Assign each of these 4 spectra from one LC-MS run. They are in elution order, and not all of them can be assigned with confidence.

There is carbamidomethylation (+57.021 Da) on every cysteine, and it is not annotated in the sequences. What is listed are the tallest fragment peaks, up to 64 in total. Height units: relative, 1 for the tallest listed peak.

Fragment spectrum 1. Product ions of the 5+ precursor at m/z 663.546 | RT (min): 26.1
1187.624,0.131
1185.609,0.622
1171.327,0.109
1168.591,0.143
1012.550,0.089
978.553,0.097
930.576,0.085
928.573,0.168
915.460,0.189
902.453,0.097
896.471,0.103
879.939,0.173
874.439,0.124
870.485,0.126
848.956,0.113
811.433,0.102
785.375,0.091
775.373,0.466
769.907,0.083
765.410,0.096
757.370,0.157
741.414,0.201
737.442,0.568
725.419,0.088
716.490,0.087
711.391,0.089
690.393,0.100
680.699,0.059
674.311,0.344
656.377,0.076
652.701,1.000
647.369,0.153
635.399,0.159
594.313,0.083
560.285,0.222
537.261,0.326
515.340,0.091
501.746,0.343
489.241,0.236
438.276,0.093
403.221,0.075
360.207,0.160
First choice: EKVVGIDLGTTNSAVAAMEGGKPTIVTNAEGQR - probable
Peak identities:
ion	m/z
b4-H2O	438.276
y4	489.241
y5	560.285
y6	674.311
b7	741.414
y7-H2O	757.370
b16-NH3(2+)	769.907
y7	775.373
y8	874.439
y17(2+)	879.939
y18(2+)	915.460
b10	1012.550
y11-NH3	1168.591
y11	1185.609

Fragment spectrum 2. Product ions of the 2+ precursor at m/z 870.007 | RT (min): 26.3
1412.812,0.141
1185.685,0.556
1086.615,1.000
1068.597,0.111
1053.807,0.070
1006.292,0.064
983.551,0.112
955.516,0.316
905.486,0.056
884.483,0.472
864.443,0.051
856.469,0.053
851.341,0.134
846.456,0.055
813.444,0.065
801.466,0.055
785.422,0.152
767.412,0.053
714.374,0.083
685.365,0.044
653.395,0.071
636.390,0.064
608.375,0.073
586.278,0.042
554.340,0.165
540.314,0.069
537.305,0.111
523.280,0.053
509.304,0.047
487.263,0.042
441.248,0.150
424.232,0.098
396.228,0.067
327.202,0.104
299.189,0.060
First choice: AAALNIVPTSTGAAKAVAL - uncertain
Peak identities:
ion	m/z
b4	327.202
b5	441.248
b6-NH3	537.305
b6	554.340
b7	653.395
y12-H2O	1068.597
y12	1086.615
y13	1185.685
y15	1412.812

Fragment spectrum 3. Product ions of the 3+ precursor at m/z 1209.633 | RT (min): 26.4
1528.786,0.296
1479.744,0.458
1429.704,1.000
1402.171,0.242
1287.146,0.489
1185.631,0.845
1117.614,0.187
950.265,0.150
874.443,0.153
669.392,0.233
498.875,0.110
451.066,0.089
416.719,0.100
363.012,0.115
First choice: VVNEKVVGIDLGTTNSAVAAMEGGKPTIVTNAEGQR picked at isotope +1 - uncertain
Peak identities:
ion	m/z
b6	669.392
y8	874.443
y11	1185.631
y26(2+)	1287.146
y29(2+)	1429.704
y31(2+)	1528.786

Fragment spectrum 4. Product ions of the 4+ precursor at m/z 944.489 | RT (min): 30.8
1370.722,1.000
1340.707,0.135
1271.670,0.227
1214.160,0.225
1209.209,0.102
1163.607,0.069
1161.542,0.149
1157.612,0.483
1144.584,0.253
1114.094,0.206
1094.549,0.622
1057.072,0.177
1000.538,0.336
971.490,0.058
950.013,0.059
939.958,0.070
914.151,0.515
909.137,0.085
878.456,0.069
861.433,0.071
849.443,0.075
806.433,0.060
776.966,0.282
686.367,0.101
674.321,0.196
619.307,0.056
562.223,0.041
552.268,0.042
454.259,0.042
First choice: GASAKGFFEVTHDISNLTCADFLRAPGVQTPVIVR picked at isotope +1 - uncertain
Peak identities:
ion	m/z
b13(2+)	674.321
y14(2+)	776.966
y17(2+)	950.013
y18(2+)	1000.538
y19(2+)	1057.072
y20(2+)	1114.094
y21(2+)	1157.612
y22(2+)	1214.160
y23(2+)	1271.670

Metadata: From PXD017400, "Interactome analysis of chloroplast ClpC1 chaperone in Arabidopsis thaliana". This one is from Arabidopsis thaliana. Sample details: material: rosette leaf, StrepTactin affinity eluate. Protease for the digest: trypsin. Source instrument: Q Exactive.